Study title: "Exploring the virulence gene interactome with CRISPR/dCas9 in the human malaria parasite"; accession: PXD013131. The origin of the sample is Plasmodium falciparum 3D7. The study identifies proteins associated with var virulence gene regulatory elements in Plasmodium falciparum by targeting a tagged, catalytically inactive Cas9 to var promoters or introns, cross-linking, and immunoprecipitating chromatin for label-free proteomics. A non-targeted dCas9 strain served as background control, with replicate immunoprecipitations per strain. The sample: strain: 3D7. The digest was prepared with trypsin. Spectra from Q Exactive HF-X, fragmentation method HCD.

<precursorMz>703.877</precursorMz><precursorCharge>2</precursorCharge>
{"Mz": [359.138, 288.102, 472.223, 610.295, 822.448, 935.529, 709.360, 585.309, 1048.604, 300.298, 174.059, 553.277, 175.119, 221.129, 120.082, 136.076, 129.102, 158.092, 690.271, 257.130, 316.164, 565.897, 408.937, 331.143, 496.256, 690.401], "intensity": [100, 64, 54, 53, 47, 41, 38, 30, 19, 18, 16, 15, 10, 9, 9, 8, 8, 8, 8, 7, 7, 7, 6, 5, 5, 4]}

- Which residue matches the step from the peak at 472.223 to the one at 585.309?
  Here the gap is 113.086, a match for leucine or isoleucine (L/I) with its residue mass of 113.084.

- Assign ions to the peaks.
  y1 +R at 175.119 | y4 +YGT at 496.256 | y5 +G at 553.277 | y6 +G at 610.295 | y7 +V at 709.360 | y8 +L at 822.448 | y9 +I at 935.529 | y10 +L at 1048.604 | b1 +[+42.0106]-M at 174.059 | b2 +N at 288.102 | b3 +A at 359.138 | b4 +L at 472.223 | b5 +I at 585.309 | y1-NH3 at 158.092 | y3-NH3 at 316.164 | a3 at 331.143 | imm. Y at 136.076

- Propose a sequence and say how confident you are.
  - [+42.0106]-MNALILVGGYGTR, 0.99

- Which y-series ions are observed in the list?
  y1, y4, y5, y6, y7, y8, y9 and y10.

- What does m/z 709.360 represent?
  The ion at m/z 709.360 is y7, corresponding to the last 7 residues (VGGYGTR), charge 1+.

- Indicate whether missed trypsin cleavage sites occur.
  Missed sites: 0.